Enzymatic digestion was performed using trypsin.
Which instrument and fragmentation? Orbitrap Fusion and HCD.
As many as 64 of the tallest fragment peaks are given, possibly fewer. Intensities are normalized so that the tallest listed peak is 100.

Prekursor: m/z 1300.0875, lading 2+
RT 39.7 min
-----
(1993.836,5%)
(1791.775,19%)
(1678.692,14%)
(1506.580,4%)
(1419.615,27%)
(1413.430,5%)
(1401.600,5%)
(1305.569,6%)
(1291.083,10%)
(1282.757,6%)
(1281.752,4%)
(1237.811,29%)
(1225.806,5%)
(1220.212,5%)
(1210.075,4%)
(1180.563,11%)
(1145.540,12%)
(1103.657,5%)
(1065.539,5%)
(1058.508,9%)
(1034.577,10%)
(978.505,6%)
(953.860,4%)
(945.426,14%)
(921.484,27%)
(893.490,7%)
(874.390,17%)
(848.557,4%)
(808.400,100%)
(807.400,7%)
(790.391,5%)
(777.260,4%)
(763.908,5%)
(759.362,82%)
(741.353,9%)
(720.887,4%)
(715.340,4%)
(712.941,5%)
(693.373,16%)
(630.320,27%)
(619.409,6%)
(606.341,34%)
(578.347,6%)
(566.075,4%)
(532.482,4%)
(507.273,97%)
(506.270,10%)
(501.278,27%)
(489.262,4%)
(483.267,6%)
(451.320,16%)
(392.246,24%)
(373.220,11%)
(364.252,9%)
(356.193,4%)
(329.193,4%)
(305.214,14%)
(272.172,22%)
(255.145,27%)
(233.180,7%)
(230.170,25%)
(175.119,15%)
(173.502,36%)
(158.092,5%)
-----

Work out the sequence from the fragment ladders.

The 2+ precursor ion, m/z 1300.0875, has neutral mass 2598.160 Da.

Series: y; read from: C-terminus; start: water plus a proton (19.018):
y1 175.119: +156.101 = R
y2 272.172: +97.053 = P
y3 373.220: +101.048 = T
y4 501.278: +128.058 = Q
y5 630.320: +129.042 = E
y6 759.362: +129.042 = E
y7 874.390: +115.028 = D
y8 945.426: +71.036 = A
y9 1058.508: +113.082 = L/I
y10 1145.540: +87.032 = S
y11 1305.569: +160.029 = C(+57.02)
y12 1419.615: +114.046 = N
y(n) 1678.692: +259.077 = an unread stretch
y(n) 1791.775: +113.083 = L/I
y(n) 1993.836: +202.061 = a mass that would fit A + M, or D + S
The last y ion falls 605.33 short of MH+, which corresponds to a mass that would fit D + W, after taking off the terminal +304.21

We read the b series from the N-terminus, starting from a proton (1.007):
b1 392.246: +391.239 = S with the terminal +304.21
b2 507.273: +115.027 = D
b3 606.341: +99.068 = V
b4 693.373: +87.032 = S
b5 808.400: +115.027 = D
b6 921.484: +113.084 = L/I
b7 978.505: +57.021 = G
b8 1065.539: +87.034 = S
b9 1180.563: +115.024 = D

Matched to (tmtpro)-SDVSDIGSDNC(cam)SLADEEQTPR, 2598.168 Da calc. The steps do not tell L from I, so the letters chosen there are not shown by the ladders.

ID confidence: 0.99
Peak annotations: 158.09 [y1-NH3], 175.12 [y1], 255.15 [y2-NH3], 272.17 [y2], 305.21 [intact tag], 356.19 [y3-NH3], 364.25 [a1], 373.22 [y3], 392.25 [b1], 483.27 [y4-H2O], 489.26 [b2-H2O], 501.28 [y4], 507.27 [b2], 578.35 [a3], 606.34 [b3], 630.32 [y5], 693.37 [b4], 741.35 [y6-H2O], 759.36 [y6], 790.39 [b5-H2O], 808.40 [b5], 874.39 [y7], 893.49 [a6], 921.48 [b6], 945.43 [y8], 978.51 [b7], 1058.51 [y9], 1065.54 [b8], 1145.54 [y10], 1180.56 [b9], 1291.08 [parent-H2O++], 1305.57 [y11], 1401.60 [y12-H2O], 1419.62 [y12], 1678.69 [y15], 1791.78 [y16], 1993.84 [y18]